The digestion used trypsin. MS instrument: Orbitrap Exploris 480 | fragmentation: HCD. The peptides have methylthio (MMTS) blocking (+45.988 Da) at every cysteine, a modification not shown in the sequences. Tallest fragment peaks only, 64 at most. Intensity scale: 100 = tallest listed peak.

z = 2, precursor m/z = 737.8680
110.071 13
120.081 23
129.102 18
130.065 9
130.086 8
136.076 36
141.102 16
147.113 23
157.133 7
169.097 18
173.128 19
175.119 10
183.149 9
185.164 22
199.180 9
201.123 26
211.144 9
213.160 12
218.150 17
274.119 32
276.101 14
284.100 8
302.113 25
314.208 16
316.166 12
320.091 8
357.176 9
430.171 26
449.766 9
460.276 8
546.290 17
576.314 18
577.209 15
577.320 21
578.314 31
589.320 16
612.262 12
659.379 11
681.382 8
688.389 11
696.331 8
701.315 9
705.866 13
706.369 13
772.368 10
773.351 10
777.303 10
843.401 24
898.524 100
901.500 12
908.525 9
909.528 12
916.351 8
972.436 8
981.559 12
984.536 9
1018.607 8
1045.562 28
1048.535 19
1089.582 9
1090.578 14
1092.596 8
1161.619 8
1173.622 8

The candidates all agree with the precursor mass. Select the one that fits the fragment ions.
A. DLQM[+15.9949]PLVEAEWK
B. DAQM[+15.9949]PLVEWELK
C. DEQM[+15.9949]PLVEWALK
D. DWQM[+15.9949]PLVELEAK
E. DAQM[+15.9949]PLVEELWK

D fits best. The matched b and y ions number 2 for A, 1 for B, 1 for C, 12 for D and 1 for E.

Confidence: secure
Peaks accounted for:
129.102  y1-H2O+
130.086  y1-NH3+
147.113  y1+
201.123  y2-NH3+
218.150  y2+
274.119  a2+
284.100  b2-H2O+
302.113  b2+
430.171  b3+
449.766  y8++
460.276  y4+
577.209  b4+
578.314  y10-H2O++
589.320  y5+
681.382  internal PLVELE
688.389  y6+
705.866  prec-CH4SO++
706.369  prec-CH4SO++ isotope
898.524  y8+
981.559  y9-CH4SO+
1045.562  y9+
1173.622  y10+